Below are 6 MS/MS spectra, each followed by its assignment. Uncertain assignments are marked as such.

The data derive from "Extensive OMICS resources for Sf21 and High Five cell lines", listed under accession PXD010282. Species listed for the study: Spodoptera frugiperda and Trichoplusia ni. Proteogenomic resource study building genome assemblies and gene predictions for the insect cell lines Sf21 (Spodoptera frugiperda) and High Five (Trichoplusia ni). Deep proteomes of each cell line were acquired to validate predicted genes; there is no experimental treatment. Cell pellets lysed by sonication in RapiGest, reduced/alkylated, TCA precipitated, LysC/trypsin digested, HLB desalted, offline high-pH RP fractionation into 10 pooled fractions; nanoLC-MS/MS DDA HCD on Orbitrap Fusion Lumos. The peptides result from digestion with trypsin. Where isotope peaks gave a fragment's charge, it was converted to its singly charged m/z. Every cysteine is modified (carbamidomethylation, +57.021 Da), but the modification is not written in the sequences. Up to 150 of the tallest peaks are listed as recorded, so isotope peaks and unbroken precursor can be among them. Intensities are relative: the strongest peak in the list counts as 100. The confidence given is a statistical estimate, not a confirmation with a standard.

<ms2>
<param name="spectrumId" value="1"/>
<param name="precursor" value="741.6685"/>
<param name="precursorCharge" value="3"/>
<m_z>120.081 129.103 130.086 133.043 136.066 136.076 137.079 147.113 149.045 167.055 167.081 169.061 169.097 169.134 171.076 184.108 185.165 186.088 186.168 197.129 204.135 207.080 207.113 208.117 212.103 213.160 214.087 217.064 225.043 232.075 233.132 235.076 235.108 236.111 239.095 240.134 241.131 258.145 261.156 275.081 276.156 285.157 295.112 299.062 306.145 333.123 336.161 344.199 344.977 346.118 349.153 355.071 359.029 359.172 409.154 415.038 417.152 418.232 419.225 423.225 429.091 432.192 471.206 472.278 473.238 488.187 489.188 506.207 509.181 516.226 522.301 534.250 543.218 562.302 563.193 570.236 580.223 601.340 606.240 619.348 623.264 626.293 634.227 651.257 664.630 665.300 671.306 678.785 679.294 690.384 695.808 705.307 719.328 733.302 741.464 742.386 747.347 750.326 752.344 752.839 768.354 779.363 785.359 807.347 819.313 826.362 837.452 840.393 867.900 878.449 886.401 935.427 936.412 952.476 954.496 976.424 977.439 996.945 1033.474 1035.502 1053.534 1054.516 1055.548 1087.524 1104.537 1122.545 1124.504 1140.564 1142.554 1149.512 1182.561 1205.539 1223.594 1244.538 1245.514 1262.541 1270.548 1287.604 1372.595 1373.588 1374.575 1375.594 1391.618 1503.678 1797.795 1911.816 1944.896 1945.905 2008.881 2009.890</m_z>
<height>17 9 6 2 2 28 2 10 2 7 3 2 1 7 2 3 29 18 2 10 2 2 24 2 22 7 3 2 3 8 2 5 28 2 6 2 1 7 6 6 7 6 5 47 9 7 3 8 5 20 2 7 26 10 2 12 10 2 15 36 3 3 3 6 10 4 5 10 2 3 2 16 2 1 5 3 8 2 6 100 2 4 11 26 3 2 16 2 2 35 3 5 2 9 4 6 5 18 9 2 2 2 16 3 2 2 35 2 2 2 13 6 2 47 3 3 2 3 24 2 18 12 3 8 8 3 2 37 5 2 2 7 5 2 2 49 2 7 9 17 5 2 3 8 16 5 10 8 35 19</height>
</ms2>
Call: YAACNAVGQM(+15.99)STDFAPVFEK selected as M+1 (confidence 99%)
Molecular formula: C97H144N24O32S2
Bond coverage: 17 of 19
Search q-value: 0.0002
Order taken from the database: Y1-A2, C4-N5
Fragment annotation: 120.08 = imm. F, 129.10 = y1-H2O+, 130.09 = y1-NH3+, 133.04 = imm. C(cam), 136.08 = imm. Y, 137.08 = imm. Y iso1, 147.11 = y1+, 169.10 = int(AP), 169.13 = int(PV-CO), 186.09 = int(NA), 197.13 = int(PV), 207.08 = int(M(+15.99)S-CO), 207.11 = a2+, 208.12 = a2+ iso1, 217.06 = int(M(+15.99)S-H2O), 232.08 = int(AC), 235.08 = int(M(+15.99)S), 235.11 = b2+, 236.11 = b2+ iso1, 258.15 = y2-H2O+, 275.08 = int(CN), 276.16 = y2+, 285.16 = int(NAV), 306.15 = b3+, 333.12 = int(GQM(+15.99)), 344.20 = int(PVF), 346.12 = int(ACN), 419.23 = y7++, 423.23 = y3+, 432.19 = int(VGQM(+15.99)), 473.24 = int(PVFE), 522.30 = y4+, 563.19 = b5-NH3+, 580.22 = b5+, 601.34 = y5-H2O+, 619.35 = y5+, 623.26 = a6+, 634.23 = b6-NH3+, 651.26 = b6+, 690.38 = y6+, 733.30 = b7-NH3+, 750.33 = b7+, 807.35 = b8+, 837.45 = y7+, 952.48 = y8+, 1035.50 = y9-H2O+, 1053.53 = y9+, 1122.55 = y10-H2O+, 1140.56 = y10+, 1223.59 = y11-CH4SO+, 1287.60 = y11+

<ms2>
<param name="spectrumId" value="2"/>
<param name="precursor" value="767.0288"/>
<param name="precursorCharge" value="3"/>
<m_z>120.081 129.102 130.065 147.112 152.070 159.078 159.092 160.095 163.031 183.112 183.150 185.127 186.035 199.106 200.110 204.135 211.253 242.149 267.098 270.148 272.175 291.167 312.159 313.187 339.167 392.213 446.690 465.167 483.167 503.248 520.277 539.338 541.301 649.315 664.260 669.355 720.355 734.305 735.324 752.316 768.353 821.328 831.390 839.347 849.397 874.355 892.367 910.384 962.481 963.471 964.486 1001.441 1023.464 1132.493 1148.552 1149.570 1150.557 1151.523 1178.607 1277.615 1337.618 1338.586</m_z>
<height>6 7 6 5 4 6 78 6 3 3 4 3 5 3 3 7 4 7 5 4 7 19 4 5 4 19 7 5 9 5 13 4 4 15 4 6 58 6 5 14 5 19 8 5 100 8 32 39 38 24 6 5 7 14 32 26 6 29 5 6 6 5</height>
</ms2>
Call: unknown

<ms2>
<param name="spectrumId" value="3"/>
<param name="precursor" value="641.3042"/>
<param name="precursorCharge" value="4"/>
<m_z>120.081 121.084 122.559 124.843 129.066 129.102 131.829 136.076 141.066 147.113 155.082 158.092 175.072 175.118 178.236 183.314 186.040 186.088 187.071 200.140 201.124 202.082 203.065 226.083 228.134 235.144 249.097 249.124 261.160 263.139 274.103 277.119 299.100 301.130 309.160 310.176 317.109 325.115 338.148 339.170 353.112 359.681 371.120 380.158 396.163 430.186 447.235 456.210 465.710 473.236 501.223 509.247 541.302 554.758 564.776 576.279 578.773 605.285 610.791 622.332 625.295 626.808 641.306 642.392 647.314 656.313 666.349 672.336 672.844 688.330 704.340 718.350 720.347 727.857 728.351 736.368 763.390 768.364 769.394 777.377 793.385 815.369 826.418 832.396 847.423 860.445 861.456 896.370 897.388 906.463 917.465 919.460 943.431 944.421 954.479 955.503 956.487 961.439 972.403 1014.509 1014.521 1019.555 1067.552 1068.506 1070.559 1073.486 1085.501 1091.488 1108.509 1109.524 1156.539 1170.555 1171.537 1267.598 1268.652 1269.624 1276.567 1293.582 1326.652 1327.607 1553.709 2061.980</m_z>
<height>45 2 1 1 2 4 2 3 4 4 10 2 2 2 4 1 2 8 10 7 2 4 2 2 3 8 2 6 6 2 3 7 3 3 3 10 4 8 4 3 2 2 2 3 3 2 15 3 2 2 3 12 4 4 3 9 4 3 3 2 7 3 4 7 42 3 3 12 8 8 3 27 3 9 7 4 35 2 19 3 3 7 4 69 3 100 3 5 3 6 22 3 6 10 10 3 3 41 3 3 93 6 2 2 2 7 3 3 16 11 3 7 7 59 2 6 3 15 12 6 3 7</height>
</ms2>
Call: AN(+0.98)SNLGNSHIFLGQFENAAEHYK (confidence 95%)
Molecular formula: C113H164N32O37
Bond coverage: 16 of 22
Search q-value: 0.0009
Order taken from the database: A1-N2, N4-L5, G6-I10
Fragment annotation: 120.08 = imm. F, 121.08 = imm. F iso1, 129.10 = y1-H2O+, 136.08 = imm. Y, 147.11 = y1+, 158.09 = int(GQ-CO), 175.07 = int(N(+0.98)S-CO), 186.09 = int(GQ), 187.07 = b2+, 200.14 = int(NL-CO), 202.08 = int(SN), 203.07 = int(N(+0.98)S), 228.13 = int(NL), 249.12 = int(FE-CO), 261.16 = int(IF), 274.10 = b3+, 277.12 = int(FE), 299.10 = int(N(+0.98)SN-H2O), 301.13 = int(HY), 310.18 = y2+, 317.11 = int(N(+0.98)SN), 338.15 = int(AEH), 359.68 = y6++, 371.12 = b4-NH3+, 396.16 = int(GNSH), 447.24 = y3+, 554.76 = y9++, 576.28 = y4+, 578.77 = b11++, 626.81 = b12-NH3++, 641.31 = p++++, 647.31 = y5+, 718.35 = y6+, 727.86 = b14++, 768.36 = y13-H2O++, 777.38 = y13++, 815.37 = y7-NH3+, 832.40 = y7+, 943.43 = y8-H2O+, 944.42 = y8-NH3+, 961.44 = y8+, 1091.49 = y9-NH3+, 1108.51 = y9+, 1156.54 = b11+, 1269.62 = b12+, 1276.57 = y11-NH3+, 1293.58 = y11+, 1326.65 = b13+, 2061.98 = y18+

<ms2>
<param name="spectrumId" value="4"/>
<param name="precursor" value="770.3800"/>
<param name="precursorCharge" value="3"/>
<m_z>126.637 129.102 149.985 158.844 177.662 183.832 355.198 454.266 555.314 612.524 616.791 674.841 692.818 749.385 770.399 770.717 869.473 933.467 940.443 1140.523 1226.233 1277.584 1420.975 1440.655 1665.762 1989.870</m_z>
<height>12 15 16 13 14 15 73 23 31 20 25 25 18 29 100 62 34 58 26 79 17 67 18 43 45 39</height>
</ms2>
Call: RPLNEVNSN(+0.98)DHVAM(+15.99)AVDSPVK (confidence 40%) / RPLN(+0.98)EVNSNDHVAM(+15.99)AVDSPVK (confidence 20%) / RPLNEVN(+0.98)SNDHVAM(+15.99)AVDSPVK (confidence 20%)
Fragment annotation (top candidate): 129.10 = y1-H2O+, 869.47 = y9-CH4SO+, 933.47 = y9+, 1140.52 = b10+, 1277.58 = b11+, 1665.76 = b15+

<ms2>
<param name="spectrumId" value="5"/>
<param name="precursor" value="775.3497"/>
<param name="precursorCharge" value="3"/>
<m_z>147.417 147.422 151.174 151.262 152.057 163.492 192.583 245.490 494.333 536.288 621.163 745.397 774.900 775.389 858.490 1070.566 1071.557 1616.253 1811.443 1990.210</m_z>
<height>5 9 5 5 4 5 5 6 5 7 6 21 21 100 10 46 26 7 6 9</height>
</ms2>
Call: DSQSGGSGAMSASEPDLTQQVNR selected as M+2 (confidence 60%)
Fragment annotation: 745.40 = y6+, 858.49 = y7+, 1070.57 = y9+

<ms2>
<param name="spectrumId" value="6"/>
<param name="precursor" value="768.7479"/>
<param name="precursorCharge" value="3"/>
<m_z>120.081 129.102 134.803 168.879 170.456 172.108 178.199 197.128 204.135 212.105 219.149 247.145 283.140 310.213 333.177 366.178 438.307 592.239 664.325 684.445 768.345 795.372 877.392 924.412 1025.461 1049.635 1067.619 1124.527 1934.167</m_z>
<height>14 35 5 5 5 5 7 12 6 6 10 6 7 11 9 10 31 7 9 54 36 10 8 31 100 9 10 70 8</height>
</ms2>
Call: FVKPVLPGQTLVTEMW(+31.99)LEGK (confidence 85%)
Molecular formula: C107H170N24O30S
Bond coverage: 10 of 19
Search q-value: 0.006
From protein: Peroxisomal multifunctional enzyme type 2 (LOC113504311, A0A7E5WQC5)
Protein positions: 546-565
Organism: Trichoplusia ni
Order taken from the database: F1-V2, K3-L6, P7-T10, W16-L17, G19-K20
Fragment annotation: 120.08 = imm. F, 129.10 = y1-H2O+, 197.13 = int(PV), 204.14 = y2+, 219.15 = a2+, 247.15 = b2+, 283.14 = int(PGQ), 310.21 = int(PVL), 333.18 = y3+, 438.31 = int(KPVL), 664.33 = y5+, 684.45 = b6+, 795.37 = y6+, 924.41 = y7+, 1025.46 = y8+, 1067.62 = b10+, 1124.53 = y9+